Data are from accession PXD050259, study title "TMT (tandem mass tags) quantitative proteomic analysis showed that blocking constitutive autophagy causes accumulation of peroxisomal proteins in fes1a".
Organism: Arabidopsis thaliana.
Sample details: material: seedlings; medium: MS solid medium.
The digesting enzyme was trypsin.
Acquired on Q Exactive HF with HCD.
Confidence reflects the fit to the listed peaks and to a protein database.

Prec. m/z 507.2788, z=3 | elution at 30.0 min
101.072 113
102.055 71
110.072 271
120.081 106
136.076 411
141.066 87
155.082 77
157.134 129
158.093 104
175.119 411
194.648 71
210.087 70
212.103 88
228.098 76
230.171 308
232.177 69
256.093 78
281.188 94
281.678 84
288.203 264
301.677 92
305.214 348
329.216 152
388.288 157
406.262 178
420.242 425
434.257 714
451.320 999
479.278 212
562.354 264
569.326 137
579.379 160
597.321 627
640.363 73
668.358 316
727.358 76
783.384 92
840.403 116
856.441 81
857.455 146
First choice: [TMTpro]-EYADGTQK[TMTpro] - 99%
Mods: a TMTpro tag on the N-terminus and a TMTpro tag on K8 | Error: -1.9 ppm | Explained intensity: 56% | Bond coverage: 7 of 7
Fragment matches: 101.072 Imm-Q; 102.055 Imm-E; 136.076 Imm-Y; 281.678 y2-17^2+; 305.214 whole tag; 406.262 a1; 434.257 b1; 451.320 y1; 562.354 y2-17; 569.326 a2; 579.379 y2; 597.321 b2; 640.363 a3; 668.358 b3; 783.384 b4; 840.403 b5